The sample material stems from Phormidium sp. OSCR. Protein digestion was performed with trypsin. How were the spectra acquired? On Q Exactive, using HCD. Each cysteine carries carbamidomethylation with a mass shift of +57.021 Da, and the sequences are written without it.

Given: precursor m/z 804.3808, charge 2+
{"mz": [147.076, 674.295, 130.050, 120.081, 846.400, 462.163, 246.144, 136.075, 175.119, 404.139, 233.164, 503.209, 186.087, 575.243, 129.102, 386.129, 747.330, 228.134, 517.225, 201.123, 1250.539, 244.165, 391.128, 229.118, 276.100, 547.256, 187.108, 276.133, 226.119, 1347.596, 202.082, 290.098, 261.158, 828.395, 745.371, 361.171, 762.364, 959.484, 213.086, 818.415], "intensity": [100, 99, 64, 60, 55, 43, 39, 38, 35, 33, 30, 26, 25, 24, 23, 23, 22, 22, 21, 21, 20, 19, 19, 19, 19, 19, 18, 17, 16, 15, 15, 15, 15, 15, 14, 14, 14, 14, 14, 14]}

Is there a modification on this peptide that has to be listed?
Yes, the following: oxidation on M1.

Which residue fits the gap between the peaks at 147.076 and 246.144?
Peak-to-peak difference 99.068; matches valine (V), residue mass 99.068.

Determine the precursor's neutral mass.
1606.747 Da. Working: subtract the proton mass 1.00728 from the m/z, then multiply by 2.

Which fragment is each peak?
147.076 y1, 246.144 y2, 361.171 y3, 762.364 y7, 276.100 b2, 391.128 b3, 462.163 b4, 575.243 b5, 747.330 b7, 846.400 b8, 959.484 b9, 130.050 y1-17, 228.134 y2-18, 229.118 y2-17, 517.225 y5-18, 828.395 b8-18, 547.256 a5, 202.082 NS internal, 290.098 SSD internal, 404.139 NSSD internal

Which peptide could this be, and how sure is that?
1. M(+15.99)QDAITAVINSSDVQ (confident)

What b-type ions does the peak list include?
b2, b3, b4, b5, b7, b8 and b9.

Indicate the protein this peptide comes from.
Allophycocyanin beta subunit apoprotein (Osc7112_3248, K9VI63, Phormidium nigroviride), residues 1 to 15.

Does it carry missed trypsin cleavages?
It has none.